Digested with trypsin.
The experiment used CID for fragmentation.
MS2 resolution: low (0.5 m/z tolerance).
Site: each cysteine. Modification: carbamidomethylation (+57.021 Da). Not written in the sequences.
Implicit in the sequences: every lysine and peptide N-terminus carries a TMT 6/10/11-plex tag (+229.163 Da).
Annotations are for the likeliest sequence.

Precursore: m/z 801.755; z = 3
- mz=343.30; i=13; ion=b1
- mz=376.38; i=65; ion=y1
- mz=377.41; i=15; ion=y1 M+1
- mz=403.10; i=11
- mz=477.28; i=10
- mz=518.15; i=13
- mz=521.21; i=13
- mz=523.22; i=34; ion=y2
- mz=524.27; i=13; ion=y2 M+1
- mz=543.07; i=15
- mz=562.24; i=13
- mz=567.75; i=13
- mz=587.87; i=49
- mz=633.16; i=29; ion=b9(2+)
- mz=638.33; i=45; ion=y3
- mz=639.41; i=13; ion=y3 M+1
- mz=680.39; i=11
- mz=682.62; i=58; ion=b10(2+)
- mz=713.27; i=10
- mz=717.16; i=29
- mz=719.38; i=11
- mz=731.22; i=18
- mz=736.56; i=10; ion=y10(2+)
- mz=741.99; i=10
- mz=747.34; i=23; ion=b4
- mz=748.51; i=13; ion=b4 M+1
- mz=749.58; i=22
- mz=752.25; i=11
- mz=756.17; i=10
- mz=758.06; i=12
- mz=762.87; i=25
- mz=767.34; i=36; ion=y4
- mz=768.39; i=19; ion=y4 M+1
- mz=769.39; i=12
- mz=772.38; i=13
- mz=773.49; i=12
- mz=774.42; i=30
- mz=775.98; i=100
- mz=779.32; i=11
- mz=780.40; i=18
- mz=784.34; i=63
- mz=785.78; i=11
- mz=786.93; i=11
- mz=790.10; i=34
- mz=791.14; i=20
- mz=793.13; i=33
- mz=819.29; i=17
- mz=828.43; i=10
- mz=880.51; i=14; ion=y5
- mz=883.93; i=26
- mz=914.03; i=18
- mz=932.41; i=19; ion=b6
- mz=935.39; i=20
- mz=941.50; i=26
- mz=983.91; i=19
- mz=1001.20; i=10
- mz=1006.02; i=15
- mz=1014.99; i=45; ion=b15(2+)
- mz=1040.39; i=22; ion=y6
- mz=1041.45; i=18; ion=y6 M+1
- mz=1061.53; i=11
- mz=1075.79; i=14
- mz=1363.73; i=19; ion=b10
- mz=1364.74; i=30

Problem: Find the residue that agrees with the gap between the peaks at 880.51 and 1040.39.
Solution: Peak-to-peak difference 159.88; matches cysteine (C) with carbamidomethylation, residue mass 160.03.

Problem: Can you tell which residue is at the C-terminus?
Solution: That is lysine (K).

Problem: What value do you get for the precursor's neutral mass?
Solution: With 1.00728 as the proton mass, (m/z − 1.00728) × 3 = 2402.243 Da.

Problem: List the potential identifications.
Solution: LQLYGQTCAVCLEDFK
Estimated probability: 0.99
Competing matches: n/a

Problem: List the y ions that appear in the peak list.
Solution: y1, y2, y3, y4, y5, y6 and y10.